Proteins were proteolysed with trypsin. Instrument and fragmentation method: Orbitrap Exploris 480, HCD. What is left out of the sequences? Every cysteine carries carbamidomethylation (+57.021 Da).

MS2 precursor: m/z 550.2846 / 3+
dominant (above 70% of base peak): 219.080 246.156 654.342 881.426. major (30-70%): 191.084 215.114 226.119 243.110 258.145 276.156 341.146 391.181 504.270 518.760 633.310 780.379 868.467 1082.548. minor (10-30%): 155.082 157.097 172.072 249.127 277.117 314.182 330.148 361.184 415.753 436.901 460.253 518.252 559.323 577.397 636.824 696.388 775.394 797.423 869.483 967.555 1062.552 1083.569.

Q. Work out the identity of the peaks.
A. y2 246.156, y3 361.184, y4 460.253, y5 559.323, y6 696.388, y7 797.423, y8 868.467, y12^2+ 654.342, y16^2+ 775.394, b2 157.097, int. GGG 172.072, int. GAP 226.119, int. GGGA 243.110, int. PQD 341.146

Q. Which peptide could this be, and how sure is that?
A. {"VGGGAPQDVATHVVDAR": "99%"}
Another precursor seems to contribute: M[Oxidation]ATFEIDEK [z=2] - b2 219.080, y2 276.156, y3 391.181, y4 504.270, y5 633.310, y6 780.379, y7 881.426